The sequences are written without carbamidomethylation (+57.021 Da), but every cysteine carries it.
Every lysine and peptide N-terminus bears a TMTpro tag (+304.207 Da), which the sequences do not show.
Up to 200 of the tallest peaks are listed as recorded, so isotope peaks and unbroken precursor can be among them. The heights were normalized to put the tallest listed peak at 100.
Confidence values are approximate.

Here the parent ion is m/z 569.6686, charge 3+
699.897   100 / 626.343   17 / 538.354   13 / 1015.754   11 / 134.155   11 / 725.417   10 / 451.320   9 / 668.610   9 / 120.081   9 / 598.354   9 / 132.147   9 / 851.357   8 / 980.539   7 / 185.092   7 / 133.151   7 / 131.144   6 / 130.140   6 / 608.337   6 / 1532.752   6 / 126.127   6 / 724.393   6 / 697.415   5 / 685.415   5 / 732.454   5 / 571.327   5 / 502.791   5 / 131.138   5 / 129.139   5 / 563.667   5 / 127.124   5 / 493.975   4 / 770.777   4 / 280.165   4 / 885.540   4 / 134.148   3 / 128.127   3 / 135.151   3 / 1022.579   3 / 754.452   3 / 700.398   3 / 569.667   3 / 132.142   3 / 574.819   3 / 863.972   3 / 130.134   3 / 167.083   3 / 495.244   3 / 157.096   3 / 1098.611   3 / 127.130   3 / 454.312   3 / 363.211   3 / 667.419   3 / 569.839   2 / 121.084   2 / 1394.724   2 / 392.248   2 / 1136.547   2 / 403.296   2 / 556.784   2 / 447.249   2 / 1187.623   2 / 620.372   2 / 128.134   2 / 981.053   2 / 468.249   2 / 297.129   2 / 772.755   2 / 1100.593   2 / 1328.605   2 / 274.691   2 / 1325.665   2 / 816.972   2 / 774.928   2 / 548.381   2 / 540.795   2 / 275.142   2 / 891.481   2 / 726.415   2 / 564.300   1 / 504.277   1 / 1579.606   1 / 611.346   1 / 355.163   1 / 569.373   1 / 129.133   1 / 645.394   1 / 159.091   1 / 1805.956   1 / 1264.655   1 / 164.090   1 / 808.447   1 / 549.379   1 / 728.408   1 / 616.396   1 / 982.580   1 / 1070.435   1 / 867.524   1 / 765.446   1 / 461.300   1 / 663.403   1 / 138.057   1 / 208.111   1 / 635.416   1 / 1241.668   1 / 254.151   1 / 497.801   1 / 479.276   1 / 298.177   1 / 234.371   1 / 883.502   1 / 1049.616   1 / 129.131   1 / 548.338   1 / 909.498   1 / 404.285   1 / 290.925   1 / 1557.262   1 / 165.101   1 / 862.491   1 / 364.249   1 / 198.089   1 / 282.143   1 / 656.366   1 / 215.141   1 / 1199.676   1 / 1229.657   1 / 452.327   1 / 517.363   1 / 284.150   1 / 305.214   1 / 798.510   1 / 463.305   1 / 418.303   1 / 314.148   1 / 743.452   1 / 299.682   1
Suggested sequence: SSFVPSLFSK (confidence 99%)
Chemical formula: C68[13C]14H129N13[15N]4O21
Error: -3.5 ppm
Explained intensity: 40%
Backbone bonds with an ion: 9 of 9
Protein match: Caspase-7 (CASP7, P55210)
Residues: 29-38
Protein's organism: Homo sapiens
Residues the ladder does not order: none
Annotated peaks:
120.081  imm(F)
121.084  imm(F) isotope
126.127  reporter
127.124  reporter
127.130  reporter
128.127  reporter
128.134  reporter
129.131  reporter
129.133  reporter
129.139  reporter
130.134  reporter
130.140  reporter
131.138  reporter
131.144  reporter
132.142  reporter
132.147  reporter
133.151  reporter
134.148  reporter
134.155  reporter
135.151  reporter
280.165  PSL-H2O internal
298.177  PSL internal
305.214  cleaved tag
364.249  a1
392.248  b1
451.320  y1
452.327  y1 isotope
479.276  b2
538.354  y2
563.667  prec-H2O+++
569.667  prec+++
598.354  a3
608.337  b3-H2O
626.343  b3
667.419  y3-H2O
685.415  y3
697.415  a4
725.417  b4
726.415  b4 isotope
798.510  y4
867.524  y5-H2O
885.540  y5
891.481  b6-H2O
909.498  b6
982.580  y6
1022.579  b7

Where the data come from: The sample derives from Homo sapiens. Recorded for this sample: run type: fraction series; material: spinal cord tissue; extract: high-pH reversed-phase peptide fraction; fraction: 43. Enzyme: trypsin. Peptides were fragmented with HCD and the spectra were recorded on Orbitrap Astral.